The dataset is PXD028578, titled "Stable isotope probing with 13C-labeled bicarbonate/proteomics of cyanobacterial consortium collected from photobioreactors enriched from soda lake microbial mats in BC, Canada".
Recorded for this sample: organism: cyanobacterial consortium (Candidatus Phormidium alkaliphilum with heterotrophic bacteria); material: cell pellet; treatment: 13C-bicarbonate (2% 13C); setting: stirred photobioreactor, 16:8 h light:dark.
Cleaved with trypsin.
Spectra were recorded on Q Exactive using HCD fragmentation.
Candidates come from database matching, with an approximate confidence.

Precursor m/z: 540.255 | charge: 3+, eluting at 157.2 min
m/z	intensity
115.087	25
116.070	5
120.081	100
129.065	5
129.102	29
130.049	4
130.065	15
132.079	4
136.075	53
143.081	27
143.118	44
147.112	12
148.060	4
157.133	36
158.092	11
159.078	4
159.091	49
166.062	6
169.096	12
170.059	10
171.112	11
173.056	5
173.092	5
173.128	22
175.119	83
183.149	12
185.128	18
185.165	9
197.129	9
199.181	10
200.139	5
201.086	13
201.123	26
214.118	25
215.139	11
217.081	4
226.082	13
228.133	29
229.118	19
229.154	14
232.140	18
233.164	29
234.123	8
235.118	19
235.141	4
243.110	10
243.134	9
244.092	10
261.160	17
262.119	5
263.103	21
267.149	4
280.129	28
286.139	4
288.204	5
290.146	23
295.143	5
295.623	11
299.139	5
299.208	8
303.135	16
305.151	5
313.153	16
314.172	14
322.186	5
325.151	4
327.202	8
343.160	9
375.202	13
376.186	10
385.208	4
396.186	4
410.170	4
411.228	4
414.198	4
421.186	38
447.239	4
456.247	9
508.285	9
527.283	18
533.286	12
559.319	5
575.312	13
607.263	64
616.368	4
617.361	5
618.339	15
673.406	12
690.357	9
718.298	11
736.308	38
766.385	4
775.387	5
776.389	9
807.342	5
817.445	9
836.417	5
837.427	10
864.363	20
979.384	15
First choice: AAAIEALDGAEWMDR (confident)
Mods: none; Molecular formula: C69H107N19O24S; Intensity explained: 34%; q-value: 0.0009; Specificity: one end was not made by the enzyme; Order not fixed by the main ion series: none
Fragment matches:
115.09,a2
143.08,b2
158.09,y1-NH3
159.09,immonium W
175.12,y1
214.12,b3
244.09,int(DGA)
286.14,int(LDG)
290.15,y2
295.62,y4-NH3(2+)
299.21,a4
314.17,int(AIE)
327.20,b4
385.21,int(AAIE)
421.19,y3
456.25,b5
527.28,b6
607.26,y4
718.30,y5-H2O
736.31,y5
807.34,y6
864.36,y7
979.38,y8